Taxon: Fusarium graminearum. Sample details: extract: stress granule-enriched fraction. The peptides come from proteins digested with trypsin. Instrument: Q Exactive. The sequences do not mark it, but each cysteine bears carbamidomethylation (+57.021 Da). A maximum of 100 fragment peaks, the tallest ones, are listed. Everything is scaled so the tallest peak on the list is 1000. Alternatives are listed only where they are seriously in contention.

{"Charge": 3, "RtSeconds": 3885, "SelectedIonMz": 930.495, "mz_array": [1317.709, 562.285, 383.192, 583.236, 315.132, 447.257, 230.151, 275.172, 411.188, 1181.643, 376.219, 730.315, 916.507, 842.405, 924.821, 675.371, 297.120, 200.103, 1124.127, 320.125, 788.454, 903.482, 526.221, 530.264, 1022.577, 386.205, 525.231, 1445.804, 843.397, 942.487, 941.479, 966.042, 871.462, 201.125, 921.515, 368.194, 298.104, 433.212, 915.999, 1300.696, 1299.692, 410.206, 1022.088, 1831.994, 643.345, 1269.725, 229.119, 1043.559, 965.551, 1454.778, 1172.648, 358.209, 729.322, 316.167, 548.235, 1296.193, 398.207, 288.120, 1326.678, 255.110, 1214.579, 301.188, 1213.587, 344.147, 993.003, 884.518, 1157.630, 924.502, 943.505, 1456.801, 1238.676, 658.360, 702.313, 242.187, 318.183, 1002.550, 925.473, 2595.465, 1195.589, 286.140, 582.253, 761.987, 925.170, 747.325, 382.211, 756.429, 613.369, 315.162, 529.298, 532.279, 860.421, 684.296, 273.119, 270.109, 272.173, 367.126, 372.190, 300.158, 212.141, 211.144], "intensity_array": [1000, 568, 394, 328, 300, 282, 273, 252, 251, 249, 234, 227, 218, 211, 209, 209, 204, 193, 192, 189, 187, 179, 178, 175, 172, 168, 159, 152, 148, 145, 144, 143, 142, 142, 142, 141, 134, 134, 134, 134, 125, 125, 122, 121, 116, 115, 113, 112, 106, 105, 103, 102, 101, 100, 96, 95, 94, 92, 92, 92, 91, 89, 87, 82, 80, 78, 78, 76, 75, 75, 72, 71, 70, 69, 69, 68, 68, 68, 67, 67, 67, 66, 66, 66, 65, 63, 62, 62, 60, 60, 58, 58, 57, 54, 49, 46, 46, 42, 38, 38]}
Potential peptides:
- QADIDGFLVGGASLKPAFVDIIN(deam)ATKQ	secure, 99%
Mods: deamidation on N23 | Elemental formula: C126H201N31O40 | Calculated mass: 2788.4647 Da | Share of listed intensity explained: 71% | Bond coverage: 17 of 26 | Taxon: Gibberella zeae | Precursor neutral mass: 2788.463 Da
Identified fragments: 200.103 = b2, 201.125 = internal SL, 212.141 = internal TK-H2O, 229.119 = internal DI, 230.151 = internal TK, 242.187 = internal LK, 270.109 = internal N(deam)AT-H2O, 273.119 = internal GGAS, 275.172 = y2, 286.140 = internal IDG, 288.120 = internal N(deam)AT, 297.120 = b3-H2O, 298.104 = b3-NH3, 300.158 = internal ADI, 301.188 = internal ATK, 315.132 = b3, 316.167 = internal PAF, 318.183 = internal GFL, 320.125 = internal DGF, 344.147 = internal DID, 358.209 = y3-H2O, 376.219 = y3, 410.206 = b4-H2O, 411.188 = b4-NH3, 433.212 = internal IDGF, 447.257 = y4, 525.231 = b5-H2O, 526.221 = b5-NH3, 530.264 = internal PAFVD, 562.285 = y5, 582.253 = b6-H2O, 583.236 = b6-NH3, 643.345 = internal PAFVDI, 675.371 = y6, 729.322 = b7-H2O, 788.454 = y7, 842.405 = b8-H2O, 843.397 = b8-NH3, 860.421 = b8, 903.482 = y8, 915.999 = y18++, 916.507 = y18++ isotope, 924.502 = precursor-H2O+++, 924.821 = precursor-NH3+++, 941.479 = b9-H2O, 942.487 = b9-H2O isotope, 993.003 = b20-NH3++, 1002.550 = y9, 1022.088 = y20++, 1124.127 = y22++, 1181.643 = y23++, 1213.587 = b13-H2O, 1214.579 = b13-NH3, 1299.692 = y12-H2O, 1300.696 = y12-H2O isotope, 1317.709 = y12, 1326.678 = b14-H2O, 1445.804 = y13, 1454.778 = b15-H2O